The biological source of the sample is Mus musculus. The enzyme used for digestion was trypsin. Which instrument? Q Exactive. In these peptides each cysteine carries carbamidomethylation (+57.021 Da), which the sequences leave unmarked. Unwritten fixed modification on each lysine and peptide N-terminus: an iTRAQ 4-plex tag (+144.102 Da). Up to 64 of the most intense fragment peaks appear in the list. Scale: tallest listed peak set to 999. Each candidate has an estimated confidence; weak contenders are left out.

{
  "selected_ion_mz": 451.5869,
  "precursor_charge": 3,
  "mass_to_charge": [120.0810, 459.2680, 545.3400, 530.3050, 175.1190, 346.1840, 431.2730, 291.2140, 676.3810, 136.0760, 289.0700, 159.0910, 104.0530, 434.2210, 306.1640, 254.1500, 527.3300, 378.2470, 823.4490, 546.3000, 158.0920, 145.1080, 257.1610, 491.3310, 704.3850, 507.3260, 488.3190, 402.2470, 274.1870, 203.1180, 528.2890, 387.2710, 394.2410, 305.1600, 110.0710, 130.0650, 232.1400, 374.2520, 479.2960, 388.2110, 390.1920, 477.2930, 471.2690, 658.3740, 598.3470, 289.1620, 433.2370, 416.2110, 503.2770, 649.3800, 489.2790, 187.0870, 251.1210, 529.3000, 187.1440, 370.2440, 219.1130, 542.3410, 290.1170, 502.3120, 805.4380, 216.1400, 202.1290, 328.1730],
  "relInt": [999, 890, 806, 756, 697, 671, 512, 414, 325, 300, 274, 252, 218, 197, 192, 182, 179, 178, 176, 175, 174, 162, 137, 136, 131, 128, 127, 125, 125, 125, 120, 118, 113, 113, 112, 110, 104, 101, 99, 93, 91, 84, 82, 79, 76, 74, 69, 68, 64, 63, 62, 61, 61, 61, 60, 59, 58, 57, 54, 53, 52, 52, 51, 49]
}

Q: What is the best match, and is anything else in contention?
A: SNIAFMGTLVR
ID confidence: 99%

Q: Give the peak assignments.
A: {"y1": 175.12, "y2": 274.19, "y3": 387.27, "y4": 488.32, "y5": 545.34, "y6": 676.38, "y7": 823.45, "b1": 232.14, "b2": 346.18, "b3": 459.27, "b4": 530.31, "y1-NH3": 158.09, "y2-NH3": 257.16, "y3-NH3": 370.24, "y5-H2O": 527.33, "y6-H2O": 658.37, "y7-H2O": 805.44, "b2-H2O": 328.17, "a3": 431.27, "a4": 502.31, "int. AF": 219.11, "int. MGT": 290.12, "imm M": 104.05, "imm F": 120.08, "tag ion": 145.11}

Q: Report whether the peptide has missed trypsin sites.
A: None present.

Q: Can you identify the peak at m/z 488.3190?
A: The ion observed at m/z 488.3190 is y4. It represents the last 4 residues (TLVR), charge 1+.

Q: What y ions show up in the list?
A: y1, y2, y3, y4, y5, y6 and y7.